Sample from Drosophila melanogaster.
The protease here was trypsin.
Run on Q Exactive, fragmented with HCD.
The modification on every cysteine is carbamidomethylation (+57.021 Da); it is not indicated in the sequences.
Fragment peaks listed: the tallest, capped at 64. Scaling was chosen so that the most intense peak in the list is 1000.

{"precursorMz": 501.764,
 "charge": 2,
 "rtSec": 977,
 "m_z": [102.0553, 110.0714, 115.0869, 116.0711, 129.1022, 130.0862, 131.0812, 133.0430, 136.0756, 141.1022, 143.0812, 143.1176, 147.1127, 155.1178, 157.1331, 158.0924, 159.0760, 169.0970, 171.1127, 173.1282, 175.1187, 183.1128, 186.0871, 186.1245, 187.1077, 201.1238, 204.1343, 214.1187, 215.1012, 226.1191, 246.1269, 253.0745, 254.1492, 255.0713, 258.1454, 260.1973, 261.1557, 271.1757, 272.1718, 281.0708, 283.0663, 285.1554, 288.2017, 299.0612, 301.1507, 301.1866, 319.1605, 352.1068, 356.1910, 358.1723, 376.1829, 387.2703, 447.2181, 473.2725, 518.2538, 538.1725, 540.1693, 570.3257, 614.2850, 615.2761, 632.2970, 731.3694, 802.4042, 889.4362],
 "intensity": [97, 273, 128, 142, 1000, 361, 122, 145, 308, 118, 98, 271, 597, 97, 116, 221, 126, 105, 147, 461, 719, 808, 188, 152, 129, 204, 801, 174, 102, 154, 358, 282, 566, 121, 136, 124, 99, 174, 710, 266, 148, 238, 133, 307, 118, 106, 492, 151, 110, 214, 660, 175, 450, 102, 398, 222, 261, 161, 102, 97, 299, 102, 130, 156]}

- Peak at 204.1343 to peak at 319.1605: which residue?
  The spacing comes out at 115.0262. That corresponds to asparagine (N) with deamidation, residue mass 115.0269.

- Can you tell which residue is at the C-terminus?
  Lysine, symbol K.

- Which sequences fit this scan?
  {"ISAVNAAGN(deam)GK": "98%"}

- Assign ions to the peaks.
  y1 +K	147.1127
y2 +G	204.1343
y3 +N(deam)	319.1605
y4 +G	376.1829
y5 +A	447.2181
y6 +A	518.2538
y7 +N	632.2970
y8 +V	731.3694
y9 +A	802.4042
y10 +S	889.4362
b2 +IS	201.1238
y1-H2O	129.1022
y1-NH3	130.0862
y2-H2O	186.1245
y2-NH3	187.1077
y3-H2O	301.1507
y4-H2O	358.1723
y7-NH3	615.2761
b2-H2O	183.1128
b3-H2O	254.1492
a2	173.1282
internal-AA-CO	115.0869
internal-SA-CO	131.0812
internal-AA	143.0812
internal-AV-CO	143.1176
internal-NA-CO	158.0924
internal-SA	159.0760
internal-AV	171.1127
internal-NA	186.0871
internal-VN	214.1187
internal-SAV	258.1454
internal-AVN	285.1554
internal-AVNA	356.1910

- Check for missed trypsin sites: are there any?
  The peptide contains none.

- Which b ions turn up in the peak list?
  b2.

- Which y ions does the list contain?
  y1, y2, y3, y4, y5, y6, y7, y8, y9 and y10.